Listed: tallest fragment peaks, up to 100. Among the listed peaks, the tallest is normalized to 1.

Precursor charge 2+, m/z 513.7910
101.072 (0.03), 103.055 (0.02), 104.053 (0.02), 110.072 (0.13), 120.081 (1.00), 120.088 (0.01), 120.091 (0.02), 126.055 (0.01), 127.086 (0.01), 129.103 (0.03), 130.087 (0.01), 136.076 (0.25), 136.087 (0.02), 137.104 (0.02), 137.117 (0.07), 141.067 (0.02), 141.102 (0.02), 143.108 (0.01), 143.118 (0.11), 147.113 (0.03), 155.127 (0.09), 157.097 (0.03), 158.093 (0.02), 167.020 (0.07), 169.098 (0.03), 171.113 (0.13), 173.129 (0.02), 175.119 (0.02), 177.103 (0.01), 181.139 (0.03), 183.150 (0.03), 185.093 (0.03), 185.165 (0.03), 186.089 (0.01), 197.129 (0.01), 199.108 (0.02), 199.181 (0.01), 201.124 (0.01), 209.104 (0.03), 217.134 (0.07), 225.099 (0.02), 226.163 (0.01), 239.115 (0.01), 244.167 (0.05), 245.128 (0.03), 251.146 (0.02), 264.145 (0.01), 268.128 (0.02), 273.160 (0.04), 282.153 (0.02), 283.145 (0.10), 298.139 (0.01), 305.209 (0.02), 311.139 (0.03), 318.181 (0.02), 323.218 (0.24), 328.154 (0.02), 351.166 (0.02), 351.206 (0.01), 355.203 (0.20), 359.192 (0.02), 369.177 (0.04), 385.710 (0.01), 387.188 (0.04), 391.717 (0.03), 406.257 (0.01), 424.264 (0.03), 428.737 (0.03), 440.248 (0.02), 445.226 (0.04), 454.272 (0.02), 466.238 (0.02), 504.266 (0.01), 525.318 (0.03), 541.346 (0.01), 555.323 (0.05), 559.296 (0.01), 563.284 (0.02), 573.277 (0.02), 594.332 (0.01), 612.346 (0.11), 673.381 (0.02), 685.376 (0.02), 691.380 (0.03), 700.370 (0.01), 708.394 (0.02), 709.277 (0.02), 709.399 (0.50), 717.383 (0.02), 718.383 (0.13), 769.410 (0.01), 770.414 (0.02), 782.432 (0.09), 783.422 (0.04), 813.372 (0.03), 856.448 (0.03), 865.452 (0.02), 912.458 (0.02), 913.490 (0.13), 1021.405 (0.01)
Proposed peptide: IGFPSTTPAK(+8) (99%)
Precursor error: +3.7 ppm; Intensity explained: 58%; From protein: CAP-Gly domain-containing linker protein 1 (CLIP1, P30622); Residues the ladder does not order: none
Peak assignments:
155.127	y1
226.163	y2
323.218	y3
424.264	y4
525.318	y5
612.346	y6
709.399	y7
355.203	y7(2+)
428.737	y8(2+)
913.490	y9
171.113	b2
318.181	b3
137.117	y1-18
305.209	y3-18
406.257	y4-18
594.332	y6-18
143.118	a2
141.102	internal PA-28
157.097	internal PS-28
169.098	internal PA
185.093	internal PS
199.108	internal TP
217.134	internal FP-28
245.128	internal FP
387.188	internal PSTT
120.081	imm F

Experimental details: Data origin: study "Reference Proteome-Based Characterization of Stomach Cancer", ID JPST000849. In terms of species, the sample is from Homo sapiens. Sample conditions: strain: SNU-16; material: cells; health: stomach cancer; fraction: fraction 6. The peptides come from proteins digested with trypsin. Recorded with HCD fragmentation (instrument: Q Exactive).